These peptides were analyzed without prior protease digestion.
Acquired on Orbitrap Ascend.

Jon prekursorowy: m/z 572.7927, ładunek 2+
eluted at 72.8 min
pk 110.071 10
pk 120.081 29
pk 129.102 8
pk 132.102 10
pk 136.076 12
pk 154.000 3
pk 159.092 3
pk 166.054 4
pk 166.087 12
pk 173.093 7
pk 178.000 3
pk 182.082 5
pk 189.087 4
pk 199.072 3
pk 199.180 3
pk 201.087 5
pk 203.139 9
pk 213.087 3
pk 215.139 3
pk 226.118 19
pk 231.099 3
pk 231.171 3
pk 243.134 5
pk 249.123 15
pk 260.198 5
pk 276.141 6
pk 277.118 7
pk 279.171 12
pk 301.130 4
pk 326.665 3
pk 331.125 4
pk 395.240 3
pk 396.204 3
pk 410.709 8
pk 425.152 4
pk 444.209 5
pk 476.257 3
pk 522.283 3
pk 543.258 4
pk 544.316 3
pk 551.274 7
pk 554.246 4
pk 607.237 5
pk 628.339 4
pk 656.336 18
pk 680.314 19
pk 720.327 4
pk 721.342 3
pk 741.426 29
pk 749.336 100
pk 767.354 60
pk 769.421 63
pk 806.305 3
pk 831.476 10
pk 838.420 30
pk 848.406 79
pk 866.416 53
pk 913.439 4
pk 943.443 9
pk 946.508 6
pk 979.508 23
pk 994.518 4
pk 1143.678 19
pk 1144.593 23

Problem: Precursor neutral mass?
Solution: 1143.571 Da, found by subtracting 1.00728 from the m/z and multiplying the difference by 2.

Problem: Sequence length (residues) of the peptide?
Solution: The peptide has 9 residues.

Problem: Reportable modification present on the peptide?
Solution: No, none to report.

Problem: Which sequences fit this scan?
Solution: HYLHESVLF (confident, 99%)

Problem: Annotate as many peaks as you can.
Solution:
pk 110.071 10 H immonium
pk 120.081 29 F immonium
pk 129.102 8 none
pk 132.102 10 none
pk 136.076 12 Y immonium
pk 154.000 3 none
pk 159.092 3 none
pk 166.054 4 none
pk 166.087 12 y1
pk 173.093 7 none
pk 178.000 3 none
pk 182.082 5 none
pk 189.087 4 none
pk 199.072 3 none
pk 199.180 3 none
pk 201.087 5 none
pk 203.139 9 none
pk 213.087 3 none
pk 215.139 3 none
pk 226.118 19 none
pk 231.099 3 none
pk 231.171 3 none
pk 243.134 5 none
pk 249.123 15 none
pk 260.198 5 none
pk 276.141 6 b4(2+)
pk 277.118 7 none
pk 279.171 12 y2
pk 301.130 4 b2
pk 326.665 3 none
pk 331.125 4 none
pk 395.240 3 none
pk 396.204 3 b3-H2O
pk 410.709 8 none
pk 425.152 4 none
pk 444.209 5 none
pk 476.257 3 none
pk 522.283 3 none
pk 543.258 4 internal YLHE
pk 544.316 3 none
pk 551.274 7 b4
pk 554.246 4 none
pk 607.237 5 none
pk 628.339 4 none
pk 656.336 18 none
pk 680.314 19 b5
pk 720.327 4 none
pk 721.342 3 none
pk 741.426 29 none
pk 749.336 100 b6-H2O
pk 767.354 60 b6
pk 769.421 63 none
pk 806.305 3 none
pk 831.476 10 none
pk 838.420 30 a7
pk 848.406 79 b7-H2O
pk 866.416 53 b7
pk 913.439 4 none
pk 943.443 9 none
pk 946.508 6 none
pk 979.508 23 b8
pk 994.518 4 none
pk 1143.678 19 none
pk 1144.593 23 none

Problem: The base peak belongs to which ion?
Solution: Assignment for m/z 749.336: b6-H2O, i.e. the first 6 residues (HYLHES), charge 1+ after loss of water.

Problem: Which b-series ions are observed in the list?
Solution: b2, b4, b5, b6, b7 and b8.

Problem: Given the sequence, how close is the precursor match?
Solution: Compared with the calculated m/z (572.7929), the error amounts to -0.4 ppm.